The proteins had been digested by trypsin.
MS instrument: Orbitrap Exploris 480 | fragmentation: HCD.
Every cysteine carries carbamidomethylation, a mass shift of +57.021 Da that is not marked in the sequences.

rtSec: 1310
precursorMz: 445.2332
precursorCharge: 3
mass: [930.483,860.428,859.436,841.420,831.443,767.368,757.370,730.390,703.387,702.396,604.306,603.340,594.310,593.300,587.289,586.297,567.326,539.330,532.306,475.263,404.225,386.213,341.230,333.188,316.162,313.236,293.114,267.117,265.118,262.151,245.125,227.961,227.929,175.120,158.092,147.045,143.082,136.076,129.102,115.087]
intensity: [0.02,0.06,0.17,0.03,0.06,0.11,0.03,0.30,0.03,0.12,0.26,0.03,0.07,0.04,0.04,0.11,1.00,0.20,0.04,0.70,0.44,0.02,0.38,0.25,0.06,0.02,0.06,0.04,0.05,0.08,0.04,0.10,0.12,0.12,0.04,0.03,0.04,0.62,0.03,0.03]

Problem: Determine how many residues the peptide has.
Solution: The peptide has 12 residues.

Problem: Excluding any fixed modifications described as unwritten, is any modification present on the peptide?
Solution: No, none to report.

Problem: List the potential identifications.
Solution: RLAPEYEAAASR
P(correct): 0.99

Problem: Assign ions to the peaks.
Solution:
internal AA-CO 115.087
imm(Y) 136.076
internal AA 143.082
y1-NH3 158.092
y1 175.120
y2-NH3 245.125
y2 262.151
internal EY-CO 265.118
internal EY 293.114
a3 313.236
y3-NH3 316.162
y3 333.188
b3 341.230
y4-H2O 386.213
y4 404.225
y5 475.263
a5 539.330
b5 567.326
y6-H2O 586.297
y6 604.306
a6 702.396
b6 730.390
y7 767.368
a7 831.443
b7-H2O 841.420
b7 859.436